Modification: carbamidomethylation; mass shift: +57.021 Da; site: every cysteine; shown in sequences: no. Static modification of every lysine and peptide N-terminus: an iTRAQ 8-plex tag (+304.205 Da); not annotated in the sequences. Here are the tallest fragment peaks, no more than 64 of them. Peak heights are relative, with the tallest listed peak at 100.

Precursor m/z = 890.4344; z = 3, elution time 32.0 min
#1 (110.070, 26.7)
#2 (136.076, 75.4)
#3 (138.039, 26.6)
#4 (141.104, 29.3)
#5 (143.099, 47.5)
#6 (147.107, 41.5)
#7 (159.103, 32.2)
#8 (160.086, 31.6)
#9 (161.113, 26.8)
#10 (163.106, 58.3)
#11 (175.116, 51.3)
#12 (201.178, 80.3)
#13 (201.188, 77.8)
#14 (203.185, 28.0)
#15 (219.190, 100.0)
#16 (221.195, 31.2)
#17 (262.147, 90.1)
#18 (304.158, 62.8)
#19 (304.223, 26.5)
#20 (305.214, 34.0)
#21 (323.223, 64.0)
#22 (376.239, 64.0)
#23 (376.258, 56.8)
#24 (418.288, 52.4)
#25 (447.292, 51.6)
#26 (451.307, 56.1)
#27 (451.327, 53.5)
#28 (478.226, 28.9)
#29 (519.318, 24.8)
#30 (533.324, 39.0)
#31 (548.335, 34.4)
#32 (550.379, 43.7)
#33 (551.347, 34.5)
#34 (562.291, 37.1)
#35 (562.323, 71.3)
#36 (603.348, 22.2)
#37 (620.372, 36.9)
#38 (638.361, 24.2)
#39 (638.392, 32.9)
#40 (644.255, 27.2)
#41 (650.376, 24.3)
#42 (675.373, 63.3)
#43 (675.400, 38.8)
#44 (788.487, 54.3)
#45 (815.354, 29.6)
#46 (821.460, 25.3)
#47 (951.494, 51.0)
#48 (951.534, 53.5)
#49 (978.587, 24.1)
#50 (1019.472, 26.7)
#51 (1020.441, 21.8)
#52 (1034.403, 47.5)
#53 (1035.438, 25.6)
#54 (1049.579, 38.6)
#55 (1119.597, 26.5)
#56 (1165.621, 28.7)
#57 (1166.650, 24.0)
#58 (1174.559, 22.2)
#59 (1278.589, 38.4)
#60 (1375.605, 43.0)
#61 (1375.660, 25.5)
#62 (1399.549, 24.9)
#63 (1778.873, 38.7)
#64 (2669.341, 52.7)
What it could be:
  AAN[Deamidated]LLYVDQPTGTGFSYSTDSR picked at isotope +1 (0.75)
  AAN[Deamidated]LLYVDQ[Deamidated]PTGTGFSYSTDSR (0.15)
Deamidation and a 13C precursor both add about 1 Da.
Precursor neutral mass: 2668.281 Da (M+1 peak)
Peaks accounted for, assuming the first:
| m/z | ion |
|---|---|
| 262.15 | y2 |
| 136.08 | imm. Y |
| 562.32 | b3 |
| 788.49 | b5 |
| 951.53 | b6 |
| 447.29 | b2 |
| 175.12 | y1 |
| 1375.61 | y13 |
| 675.40 | b4 |
| 305.21 | whole tag |
| 815.35 | y7 |
| 478.23 | y4 |
| 1165.62 | b8 |

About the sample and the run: Sample origin: Arachis hypogaea. Experimental condition: run type: fraction series; material: shell; extract: high-pH reversed-phase peptide fraction; itraq channels: mixed treatment conditions. Digestion of the proteins employed trypsin. Acquisition instrument: TripleTOF 5600.